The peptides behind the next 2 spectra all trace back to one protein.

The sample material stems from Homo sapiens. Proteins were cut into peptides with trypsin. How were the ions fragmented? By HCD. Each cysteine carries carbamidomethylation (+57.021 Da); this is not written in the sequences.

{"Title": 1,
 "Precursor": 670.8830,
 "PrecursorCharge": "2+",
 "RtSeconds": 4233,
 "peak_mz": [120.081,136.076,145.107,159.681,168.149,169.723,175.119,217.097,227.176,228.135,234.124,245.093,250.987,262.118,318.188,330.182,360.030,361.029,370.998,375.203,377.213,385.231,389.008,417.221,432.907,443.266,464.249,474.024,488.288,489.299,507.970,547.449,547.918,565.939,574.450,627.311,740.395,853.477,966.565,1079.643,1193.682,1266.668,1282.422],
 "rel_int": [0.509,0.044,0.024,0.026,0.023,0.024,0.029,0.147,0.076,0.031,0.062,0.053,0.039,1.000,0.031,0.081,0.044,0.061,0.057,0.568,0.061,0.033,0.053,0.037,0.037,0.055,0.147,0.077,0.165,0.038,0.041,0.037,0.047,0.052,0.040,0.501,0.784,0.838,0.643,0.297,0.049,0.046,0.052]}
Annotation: b(2) at 262.118 | y(7) at 853.477 | y(6) at 740.395 | y(8) at 966.565 | b(3) at 375.203 | immonium F at 120.081 | y(5) at 627.311 | y(9) at 1079.643 | b(4) at 488.288 | y(4) at 464.249 | IL internal at 227.176 | a(2) at 234.124 | y(3) at 377.213 | b(2)-NH3 at 245.093 | y(10) at 1193.682 | immonium Y at 136.076 | NI internal at 228.135 | y(1) at 175.119
Putative peptide: FNILILYSTTR, 0.99

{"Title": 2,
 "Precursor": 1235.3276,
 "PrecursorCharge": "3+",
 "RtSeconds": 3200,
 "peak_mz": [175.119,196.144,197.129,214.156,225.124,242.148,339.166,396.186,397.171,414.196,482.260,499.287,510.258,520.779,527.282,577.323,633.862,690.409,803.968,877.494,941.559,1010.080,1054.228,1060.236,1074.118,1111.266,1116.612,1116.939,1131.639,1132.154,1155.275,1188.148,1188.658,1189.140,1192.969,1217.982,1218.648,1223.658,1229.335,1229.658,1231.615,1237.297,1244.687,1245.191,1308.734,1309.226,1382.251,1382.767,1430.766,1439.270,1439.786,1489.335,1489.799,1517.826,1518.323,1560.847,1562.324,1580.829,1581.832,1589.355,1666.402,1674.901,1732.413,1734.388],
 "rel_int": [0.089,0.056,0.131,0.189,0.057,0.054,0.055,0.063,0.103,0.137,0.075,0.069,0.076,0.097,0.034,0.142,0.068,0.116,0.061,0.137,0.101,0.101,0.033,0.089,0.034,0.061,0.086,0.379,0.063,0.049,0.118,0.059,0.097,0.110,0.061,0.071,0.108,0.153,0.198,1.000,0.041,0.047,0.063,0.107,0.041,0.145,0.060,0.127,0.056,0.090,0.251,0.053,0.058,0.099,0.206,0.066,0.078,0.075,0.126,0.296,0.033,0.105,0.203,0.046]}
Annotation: p-NH3³⁺ at 1229.658 | y(27)²⁺ at 1589.355 | p-H2O³⁺ at 1229.335 | a(2) at 214.156 | y(9)²⁺ at 577.323 | y(7) at 877.494 | b(4) at 414.196 | y(11)²⁺ at 690.409 | y(20)²⁺ iso1 at 1245.191 | b(4)-NH3 at 397.171 | y(15)²⁺ at 941.559 | y(16)²⁺ at 1010.080 | y(8)²⁺ at 520.779 | y(19)²⁺ iso1 at 1188.658 | y(23)²⁺ at 1439.270 | y(1) at 175.119 | y(29)³⁺ at 1116.612 | b(5)-NH3 at 510.258 | y(27)-NH3²⁺ at 1580.829 | a(5) at 499.287 | y(10)²⁺ at 633.862 | y(26)²⁺ at 1560.847 | y(20)²⁺ at 1244.687 | b(4)-H2O at 396.186 | y(13)²⁺ at 803.968 | y(22)²⁺ at 1382.251 | y(19)²⁺ at 1188.148 | b(2)-NH3 at 225.124 | y(23)-NH3²⁺ at 1430.766 | b(3)-H2O at 339.166 | b(2) at 242.148 | y(21)²⁺ at 1308.734 | b(5) at 527.282 | y(17)²⁺ at 1074.118
Putative peptide: QIDGIGSGVNFQLNNQHKFNILILYSTTRKER, 0.99

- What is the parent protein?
  F-box only protein 4 (FBXO4, Q9UKT5).

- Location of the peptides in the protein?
  QIDGIGSGVNFQLNNQHKFNILILYSTTRKER (213-244), FNILILYSTTR (231-241).

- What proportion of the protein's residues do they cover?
  32 of 387 residues covered (8%).